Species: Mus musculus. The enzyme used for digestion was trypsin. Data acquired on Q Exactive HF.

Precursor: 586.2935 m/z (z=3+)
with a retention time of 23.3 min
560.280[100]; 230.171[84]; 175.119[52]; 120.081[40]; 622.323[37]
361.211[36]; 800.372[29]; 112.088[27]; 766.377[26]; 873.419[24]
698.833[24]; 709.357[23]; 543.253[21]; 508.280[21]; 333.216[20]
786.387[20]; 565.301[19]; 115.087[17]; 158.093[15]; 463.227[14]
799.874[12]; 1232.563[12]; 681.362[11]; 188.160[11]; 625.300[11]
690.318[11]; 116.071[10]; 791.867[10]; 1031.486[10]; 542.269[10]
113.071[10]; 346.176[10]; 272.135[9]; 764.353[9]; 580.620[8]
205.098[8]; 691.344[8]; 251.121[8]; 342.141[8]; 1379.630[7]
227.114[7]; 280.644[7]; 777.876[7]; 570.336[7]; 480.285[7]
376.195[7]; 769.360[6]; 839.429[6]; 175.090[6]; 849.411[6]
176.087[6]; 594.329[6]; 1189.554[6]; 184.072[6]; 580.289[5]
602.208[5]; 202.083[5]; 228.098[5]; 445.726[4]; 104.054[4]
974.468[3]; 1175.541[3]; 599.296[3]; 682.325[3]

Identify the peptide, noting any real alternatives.
* [TMT6plex]-MFGGSGTSSRPSSNR - very strong

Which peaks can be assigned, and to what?
y5 (560.280); whole tag (230.171); y1 (175.119); imm(F) (120.081); b4 (622.323); b1 (361.211); imm(R-NH3) (112.088); b6 (766.377); y8-NH3 (873.419); y14++ (698.833); b5 (709.357); y5-NH3 (543.253); b2 (508.280); a1 (333.216); y7-NH3 (786.387); b3 (565.301); y1-NH3 (158.093); y4 (463.227); y13-NH3 (1232.563); a5 (681.362); y13++ (625.300); y14-NH3++ (690.318); y10-NH3 (1031.486); y5-H2O (542.269); y2-NH3 (272.135); precursor-NH3+++ (580.620); FG internal (205.098); b12++ (691.344); y14-NH3 (1379.630); y5++ (280.644); a2 (480.285); y3 (376.195); b7-H2O (849.411); a4 (594.329); SN-H2O internal (184.072); precursor-H2O+++ (580.289); SN internal (202.083); y8++ (445.726); imm(M) (104.054); y9-NH3 (974.468); y12-NH3 (1175.541); b10++ (599.296)

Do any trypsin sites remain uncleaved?
No site was missed.